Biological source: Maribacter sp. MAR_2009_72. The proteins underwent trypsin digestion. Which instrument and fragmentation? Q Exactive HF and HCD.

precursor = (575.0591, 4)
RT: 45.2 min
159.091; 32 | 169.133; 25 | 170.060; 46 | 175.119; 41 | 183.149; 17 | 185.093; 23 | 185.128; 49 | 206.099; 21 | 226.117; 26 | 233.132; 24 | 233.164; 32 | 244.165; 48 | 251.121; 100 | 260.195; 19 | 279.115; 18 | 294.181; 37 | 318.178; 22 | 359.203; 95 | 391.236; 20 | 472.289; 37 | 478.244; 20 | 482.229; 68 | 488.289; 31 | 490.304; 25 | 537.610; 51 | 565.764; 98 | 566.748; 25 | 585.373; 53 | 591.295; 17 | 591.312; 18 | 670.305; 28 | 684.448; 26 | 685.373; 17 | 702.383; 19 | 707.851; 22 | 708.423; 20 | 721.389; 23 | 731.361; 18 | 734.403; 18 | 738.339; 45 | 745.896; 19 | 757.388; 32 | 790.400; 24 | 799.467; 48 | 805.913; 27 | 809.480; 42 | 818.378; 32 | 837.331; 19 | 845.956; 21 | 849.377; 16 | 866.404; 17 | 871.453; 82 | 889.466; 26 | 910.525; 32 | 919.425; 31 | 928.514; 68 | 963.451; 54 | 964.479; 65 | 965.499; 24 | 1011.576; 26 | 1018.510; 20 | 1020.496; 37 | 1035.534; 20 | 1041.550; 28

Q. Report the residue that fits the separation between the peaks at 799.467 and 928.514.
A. Delta = 129.047; match: glutamate (E) (residue mass 129.043).

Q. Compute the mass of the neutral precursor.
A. Take the m/z, subtract 1.00728, multiply what remains by 4, and you get 2296.207 Da.

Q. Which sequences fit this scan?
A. {"LADAVHTVSPSYKEDVLLPSR": 0.99}

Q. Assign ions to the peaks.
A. 175.119 y1; 185.128 b2; 359.203 y3; 391.236 y7-H2O^2+; 472.289 y4; 585.373 y5; 684.448 y6; 702.383 y12^2+; 745.896 y13^2+; 799.467 y7; 845.956 y15^2+; 928.514 y8

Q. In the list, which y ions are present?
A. y1, y3, y4, y5, y6, y7, y8, y12, y13 and y15.